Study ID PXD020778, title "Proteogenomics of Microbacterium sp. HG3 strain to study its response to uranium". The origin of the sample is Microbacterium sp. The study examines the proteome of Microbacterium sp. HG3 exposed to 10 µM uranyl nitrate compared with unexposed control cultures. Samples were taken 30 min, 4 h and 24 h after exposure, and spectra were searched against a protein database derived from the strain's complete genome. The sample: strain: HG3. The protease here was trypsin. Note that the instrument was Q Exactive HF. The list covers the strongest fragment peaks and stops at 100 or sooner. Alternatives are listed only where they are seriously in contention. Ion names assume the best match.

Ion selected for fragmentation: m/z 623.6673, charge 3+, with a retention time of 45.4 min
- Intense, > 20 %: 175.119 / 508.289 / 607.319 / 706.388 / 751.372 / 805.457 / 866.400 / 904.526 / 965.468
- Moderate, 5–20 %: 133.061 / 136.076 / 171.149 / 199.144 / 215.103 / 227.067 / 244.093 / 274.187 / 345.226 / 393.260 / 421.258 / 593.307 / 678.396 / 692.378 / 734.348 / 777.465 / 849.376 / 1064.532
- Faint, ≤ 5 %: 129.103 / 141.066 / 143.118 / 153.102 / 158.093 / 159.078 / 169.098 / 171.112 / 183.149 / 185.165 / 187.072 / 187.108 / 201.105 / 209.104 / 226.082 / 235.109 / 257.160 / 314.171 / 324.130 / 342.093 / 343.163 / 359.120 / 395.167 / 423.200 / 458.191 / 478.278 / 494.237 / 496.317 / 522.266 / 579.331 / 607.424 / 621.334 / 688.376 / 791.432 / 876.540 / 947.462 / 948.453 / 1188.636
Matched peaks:
ion	m/z
immonium Y	136.076
int AV-CO	143.118
y1-NH3+	158.093
int GE-CO	159.078
int AV	171.112
int VV-CO	171.149
y1+	175.119
a2+	185.165
int GE	187.072
int VD-CO	187.108
int VV	199.144
int AH	209.104
int VD	215.103
int YA	235.109
int DQ	244.093
y2-NH3+	257.160
y2+	274.187
int VVD	314.171
int HGE	324.130
int VDQ	343.163
y3+	345.226
int DQD	359.120
a4+	393.260
int AHGE	395.167
b4+	421.258
int HGEV	423.200
int VDQD	458.191
b5+	478.278
y4+	508.289
b6+	607.319
a7+	678.396
b7-H2O+	688.376
b7+	706.388
y6-NH3+	734.348
y6+	751.372
a8+	777.465
b8+	805.457
y7-NH3+	849.376
y7+	866.400
b9+	904.526
y8-H2O+	947.462
y8+	965.468
y9+	1064.532
Possible peptides:
- VIAHGEVVVVDQDYAVR (99%)
Calculated monoisotopic mass: 1867.9792 Da; Error: +0.5 ppm; Intensity explained: 91%; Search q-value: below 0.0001; Neutral mass: 1867.980 Da; Residues the ladder does not order: V1-H4, Q12-D13